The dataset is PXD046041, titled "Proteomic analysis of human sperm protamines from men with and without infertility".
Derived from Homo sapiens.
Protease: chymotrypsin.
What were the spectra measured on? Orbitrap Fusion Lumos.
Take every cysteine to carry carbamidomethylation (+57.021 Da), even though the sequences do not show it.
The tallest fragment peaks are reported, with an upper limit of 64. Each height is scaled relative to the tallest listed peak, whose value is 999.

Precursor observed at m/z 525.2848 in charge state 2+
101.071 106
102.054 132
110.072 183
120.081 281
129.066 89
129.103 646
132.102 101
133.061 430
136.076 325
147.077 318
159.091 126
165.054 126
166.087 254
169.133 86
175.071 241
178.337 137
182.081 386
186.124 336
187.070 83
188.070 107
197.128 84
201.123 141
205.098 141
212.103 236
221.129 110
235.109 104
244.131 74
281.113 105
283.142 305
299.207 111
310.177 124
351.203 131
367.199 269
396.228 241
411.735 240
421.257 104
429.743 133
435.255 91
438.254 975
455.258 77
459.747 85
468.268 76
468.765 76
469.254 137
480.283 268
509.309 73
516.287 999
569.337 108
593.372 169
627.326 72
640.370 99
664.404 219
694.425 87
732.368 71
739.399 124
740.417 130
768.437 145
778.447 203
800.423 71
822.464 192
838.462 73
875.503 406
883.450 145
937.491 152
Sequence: SSPNAILGKY
Est. probability: 0.99
PTMs: none
Calculated monoisotopic mass: 1048.5553 Da
Precursor mass error: -0.3 ppm
Explained intensity: 43%
Backbone bonds with an ion: 8 of 9
Measured neutral mass: 1048.555 Da
Termini: one end was not made by the enzyme
Order not shown by the fragments: none
Matched peaks: 182.08 is y1 | 310.18 is y2 | 367.20 is y3 | 480.28 is y4 | 593.37 is y5 | 664.40 is y6 | 778.45 is y7 | 875.50 is y8 | 438.25 is y8^2 | 175.07 is b2 | 429.74 is y8-NH3^2 | 147.08 is a2 | 244.13 is a3 | 186.12 is internal GK | 212.10 is internal PN | 283.14 is internal PNA | 299.21 is internal LGK | 396.23 is internal PNAI | 509.31 is internal PNAIL | 136.08 is Imm-Y